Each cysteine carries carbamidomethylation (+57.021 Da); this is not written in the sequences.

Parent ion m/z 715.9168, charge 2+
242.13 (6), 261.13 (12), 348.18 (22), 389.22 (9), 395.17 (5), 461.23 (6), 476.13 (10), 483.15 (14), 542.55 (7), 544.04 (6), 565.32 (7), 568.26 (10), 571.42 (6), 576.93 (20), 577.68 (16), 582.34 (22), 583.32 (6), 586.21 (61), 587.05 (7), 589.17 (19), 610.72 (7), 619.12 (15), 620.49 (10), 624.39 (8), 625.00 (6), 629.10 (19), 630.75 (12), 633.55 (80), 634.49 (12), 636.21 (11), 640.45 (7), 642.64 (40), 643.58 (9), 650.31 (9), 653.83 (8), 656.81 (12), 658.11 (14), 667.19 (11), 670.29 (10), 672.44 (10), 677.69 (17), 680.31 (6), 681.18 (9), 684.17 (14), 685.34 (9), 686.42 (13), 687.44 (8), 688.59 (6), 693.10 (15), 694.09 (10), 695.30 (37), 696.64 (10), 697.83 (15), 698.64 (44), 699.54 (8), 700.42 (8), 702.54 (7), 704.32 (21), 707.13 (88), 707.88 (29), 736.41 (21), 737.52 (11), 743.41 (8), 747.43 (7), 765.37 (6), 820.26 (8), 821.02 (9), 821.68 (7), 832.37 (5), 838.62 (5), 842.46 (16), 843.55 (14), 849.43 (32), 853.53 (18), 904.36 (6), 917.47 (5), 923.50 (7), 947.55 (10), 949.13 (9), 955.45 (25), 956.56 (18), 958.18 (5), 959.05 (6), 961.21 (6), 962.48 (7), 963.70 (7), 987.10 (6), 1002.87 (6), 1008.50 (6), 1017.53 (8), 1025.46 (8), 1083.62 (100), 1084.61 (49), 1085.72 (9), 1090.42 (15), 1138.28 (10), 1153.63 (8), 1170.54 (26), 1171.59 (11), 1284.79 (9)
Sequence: VLKQLLM[Oxidation]LQSLE
How sure: 99%
Chemical formula: C64H115N15O19S
Theoretical neutral mass: 1429.8214 Da
Precursor error: -1.7 ppm
Share of listed intensity explained: 44%
Source protein: AP-2 complex subunit sigma (AP2S1, P53680)
Location: 131-142
Order not shown by the fragments: V1-K3
Peak labels: 261.13 [y2+]; 348.18 [y3+]; 476.13 [y4+]; 565.32 [b5-NH3+]; 582.34 [b5+]; 583.32 [b5+ isotope]; 586.21 [b10++]; 589.17 [y5+]; 642.64 [b11++]; 695.30 [b6+]; 707.13 [prec-H2O++]; 736.41 [y6+]; 737.52 [y6+ isotope]; 832.37 [y7-NH3+]; 842.46 [b7+]; 849.43 [y7+]; 955.45 [b8+]; 956.56 [b8+ isotope]; 962.48 [y8+]; 1083.62 [b9+]; 1084.61 [b9+ isotope]; 1090.42 [y9+]; 1153.63 [b10-NH3+]; 1170.54 [b10+]; 1171.59 [b10+ isotope]

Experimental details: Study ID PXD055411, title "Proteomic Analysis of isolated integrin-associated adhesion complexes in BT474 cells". Sample: Homo sapiens. Measured on LTQ FT. Expect fragment mass errors of up to 0.5 m/z.